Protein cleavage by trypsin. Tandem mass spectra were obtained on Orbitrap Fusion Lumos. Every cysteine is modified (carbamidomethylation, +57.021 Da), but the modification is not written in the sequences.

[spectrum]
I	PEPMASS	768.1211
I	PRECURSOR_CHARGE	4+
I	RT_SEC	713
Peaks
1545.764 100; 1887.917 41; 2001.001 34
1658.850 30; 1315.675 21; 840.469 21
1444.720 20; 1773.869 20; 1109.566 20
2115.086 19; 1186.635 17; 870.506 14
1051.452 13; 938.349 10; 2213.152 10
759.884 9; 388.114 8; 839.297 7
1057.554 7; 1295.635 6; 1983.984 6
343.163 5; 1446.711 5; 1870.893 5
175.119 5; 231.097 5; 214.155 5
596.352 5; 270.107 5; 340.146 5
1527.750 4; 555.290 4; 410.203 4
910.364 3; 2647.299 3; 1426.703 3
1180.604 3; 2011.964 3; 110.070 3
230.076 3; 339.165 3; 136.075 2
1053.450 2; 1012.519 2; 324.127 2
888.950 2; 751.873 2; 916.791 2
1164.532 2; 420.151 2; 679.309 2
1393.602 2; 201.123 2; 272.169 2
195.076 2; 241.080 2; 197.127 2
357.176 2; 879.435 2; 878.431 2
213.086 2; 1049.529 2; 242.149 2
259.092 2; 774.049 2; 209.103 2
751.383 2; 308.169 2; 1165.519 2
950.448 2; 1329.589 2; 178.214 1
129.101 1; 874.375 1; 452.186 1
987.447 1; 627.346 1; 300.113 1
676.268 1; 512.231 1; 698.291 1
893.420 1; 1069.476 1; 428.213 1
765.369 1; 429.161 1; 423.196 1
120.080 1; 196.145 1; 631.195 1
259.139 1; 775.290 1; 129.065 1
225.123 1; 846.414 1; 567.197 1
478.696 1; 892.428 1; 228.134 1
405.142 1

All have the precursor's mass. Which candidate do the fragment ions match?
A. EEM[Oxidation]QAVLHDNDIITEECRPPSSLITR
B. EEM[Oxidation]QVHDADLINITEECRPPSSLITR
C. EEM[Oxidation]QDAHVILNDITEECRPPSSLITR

Option C, EEM[Oxidation]QDAHVILNDITEECRPPSSLITR.

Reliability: almost certain
Identified fragments: 175.119 (y1), 870.506 (y8), 1186.635 (y10), 1315.675 (y11), 1444.720 (y12), 1545.764 (y13), 1658.850 (y14), 1773.869 (y15), 1887.917 (y16), 2001.001 (y17), 1057.554 (y18++), 2213.152 (y19), 259.092 (b2), 429.161 (b7++), 478.696 (b8++), 259.139 (y2-NH3), 1426.703 (y12-H2O), 1527.750 (y13-H2O), 878.431 (y15-H2O++), 1870.893 (y16-NH3), 1983.984 (y17-NH3), 2647.299 (y23-NH3), 241.080 (b2-H2O), 388.114 (b3-H2O), 631.195 (b5-H2O), 839.297 (b7-H2O), 420.151 (b7-H2O++), 1051.452 (b9-H2O), 1164.532 (b10-H2O), 1165.519 (b10-NH3), 1393.602 (b12-H2O), 231.097 (a2), 201.123 (internal SL), 209.103 (internal AH), 228.134 (internal LN), 230.076 (internal ND), 308.169 (internal AHV), 343.163 (internal LND), 405.142 (internal EM[Oxidation]Q), 423.196 (internal DAHV), 452.186 (internal QDAH), 110.070 (Imm-H)